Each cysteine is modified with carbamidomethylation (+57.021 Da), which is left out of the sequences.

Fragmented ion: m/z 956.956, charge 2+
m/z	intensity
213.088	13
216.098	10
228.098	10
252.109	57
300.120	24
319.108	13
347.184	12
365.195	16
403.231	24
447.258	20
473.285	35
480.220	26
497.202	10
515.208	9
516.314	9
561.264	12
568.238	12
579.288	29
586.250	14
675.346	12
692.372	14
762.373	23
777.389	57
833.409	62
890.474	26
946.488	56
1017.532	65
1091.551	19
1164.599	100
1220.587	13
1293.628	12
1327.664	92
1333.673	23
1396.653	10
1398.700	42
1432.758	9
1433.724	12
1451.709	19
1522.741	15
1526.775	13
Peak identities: int PD = 213.09, int SQ = 216.10, b3 = 300.12, int FALA = 403.23, y4 = 473.29, b5-H2O = 497.20, b5 = 515.21, b6-H2O = 568.24, b6 = 586.25, y6 = 675.35, y7 = 762.37, y8 = 833.41, y9 = 946.49, y10 = 1017.53, y11 = 1164.60, y12 = 1327.66, y13 = 1398.70, y14 = 1526.78
Putative peptide: SPDSQAYFALASSDGQLR (almost certain)
Modifications: none
Share of listed intensity explained: 59%
Bond coverage: 11 of 17
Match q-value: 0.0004
Protein: WD repeat-containing protein 43 (Wdr43, Q6ZQL4)
Location: 22-39
Cleavage: one end was not made by the enzyme
Order taken from the database: S1-D3, S13-D14, G15-R18

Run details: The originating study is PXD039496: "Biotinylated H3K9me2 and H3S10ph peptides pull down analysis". Organism(s): Mus musculus. The sample: strain: EGFP-SSC cell line; material: spermatogonial stem cell lysate; time: 48 h differentiation co-culture; extract: biotin-streptavidin peptide pull-down, on-bead digest. The peptides come from proteins digested with trypsin. For these measurements the instrument was Orbitrap Fusion Lumos. Fragments with a clear isotope pattern were recalculated as singly charged ions.